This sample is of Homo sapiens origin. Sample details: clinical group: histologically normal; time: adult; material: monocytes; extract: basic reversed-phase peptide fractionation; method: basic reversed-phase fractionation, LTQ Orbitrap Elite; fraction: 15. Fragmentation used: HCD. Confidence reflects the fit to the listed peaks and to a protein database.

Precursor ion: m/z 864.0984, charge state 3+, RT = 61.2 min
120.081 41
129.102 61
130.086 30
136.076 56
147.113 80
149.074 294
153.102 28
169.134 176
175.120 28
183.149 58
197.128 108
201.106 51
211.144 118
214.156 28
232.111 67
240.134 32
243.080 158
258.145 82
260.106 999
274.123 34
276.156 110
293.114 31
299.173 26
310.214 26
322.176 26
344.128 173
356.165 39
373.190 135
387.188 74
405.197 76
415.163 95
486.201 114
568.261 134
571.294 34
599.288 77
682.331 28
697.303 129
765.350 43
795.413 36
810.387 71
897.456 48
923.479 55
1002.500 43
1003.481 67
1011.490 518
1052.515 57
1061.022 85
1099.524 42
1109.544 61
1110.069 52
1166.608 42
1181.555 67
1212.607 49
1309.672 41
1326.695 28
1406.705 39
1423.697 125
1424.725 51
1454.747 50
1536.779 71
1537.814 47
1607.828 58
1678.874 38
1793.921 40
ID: MQLPVPMDAALNKEELLEYEEK (firm, 99%)
Modified residues: none | Chemical formula: C114H184N26O38S2 | Calculated mass: 2589.2706 Da | Intensity explained: 77% | Cleavages seen: 16 of 21 | Organism: Homo sapiens
Peak labels:
129.10 y1-H2O
130.09 y1-NH3
136.08 immonium Y
147.11 y1
169.13 int PV-CO
183.15 int LP-CO
197.13 int PV
211.14 int LP
232.11 a2
243.08 b2-NH3
258.15 y2-H2O
260.11 b2
276.16 y2
293.11 int EY
299.17 int ALN
310.21 int LPV
344.13 int PMD
356.17 b3-NH3
373.19 b3
387.19 y3-H2O
405.20 y3
415.16 int PMDA
486.20 int PMDAA
568.26 y4
599.29 int PMDAAL
697.30 y5
795.41 y13-H2O 2+
810.39 y6
923.48 y7
1011.49 y17 2+
1052.52 y8
1061.02 y18 2+
1109.54 y19 2+
1181.56 y9
1423.70 y11
1536.78 y12
1607.83 y13